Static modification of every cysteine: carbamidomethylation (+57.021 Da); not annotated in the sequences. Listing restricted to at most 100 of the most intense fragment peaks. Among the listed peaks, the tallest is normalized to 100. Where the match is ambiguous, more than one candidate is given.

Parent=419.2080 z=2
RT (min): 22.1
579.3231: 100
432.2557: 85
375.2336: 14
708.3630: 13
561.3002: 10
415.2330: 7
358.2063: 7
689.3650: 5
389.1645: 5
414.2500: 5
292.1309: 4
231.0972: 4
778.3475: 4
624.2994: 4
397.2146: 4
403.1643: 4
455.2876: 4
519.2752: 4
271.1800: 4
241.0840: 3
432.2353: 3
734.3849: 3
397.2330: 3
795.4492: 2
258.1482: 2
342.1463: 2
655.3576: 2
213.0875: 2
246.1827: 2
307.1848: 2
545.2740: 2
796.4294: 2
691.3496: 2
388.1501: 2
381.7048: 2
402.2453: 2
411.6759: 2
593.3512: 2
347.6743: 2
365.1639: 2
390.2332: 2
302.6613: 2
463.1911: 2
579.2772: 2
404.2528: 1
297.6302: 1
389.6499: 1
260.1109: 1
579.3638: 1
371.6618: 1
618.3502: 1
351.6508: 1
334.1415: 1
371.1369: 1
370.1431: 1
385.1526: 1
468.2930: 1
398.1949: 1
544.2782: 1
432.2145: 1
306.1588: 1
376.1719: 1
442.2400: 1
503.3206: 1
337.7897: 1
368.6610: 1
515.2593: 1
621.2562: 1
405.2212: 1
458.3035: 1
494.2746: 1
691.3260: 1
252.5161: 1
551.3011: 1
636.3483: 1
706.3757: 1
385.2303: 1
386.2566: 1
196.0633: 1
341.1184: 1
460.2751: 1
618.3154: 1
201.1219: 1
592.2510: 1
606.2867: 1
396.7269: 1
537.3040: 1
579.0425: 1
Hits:
1. EEFGSLR (confidence 0.95)
Molecular formula: C36H56N10O13
Precursor error: -1.7 ppm
Bonds covered: 4 of 6
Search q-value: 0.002
Source protein: Ribosome-recycling factor (frr, B8GWS0)
Protein positions: 25-31
Neutral mass: 836.401 Da
Order not fixed by the main ion series: S5-R7
Fragment assignments:
mz,ion
201.1219,int. SL
231.0972,a2
241.0840,b2-18
292.1309,int. FGS
334.1415,int. EFG
358.2063,y3-17
375.2336,y3
388.1501,b3-18
415.2330,y4-17
432.2557,y4
579.3231,y5
708.3630,y6

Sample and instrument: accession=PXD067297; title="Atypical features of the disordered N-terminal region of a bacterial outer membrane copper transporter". Organism of origin: Caulobacter vibrioides NA1000. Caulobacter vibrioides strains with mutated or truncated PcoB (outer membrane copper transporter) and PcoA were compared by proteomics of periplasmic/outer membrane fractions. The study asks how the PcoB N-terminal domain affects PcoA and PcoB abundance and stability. The sample: strain: NA1000; medium: PYE. Peptides were produced with trypsin as the protease. Instrument = timsTOF Pro.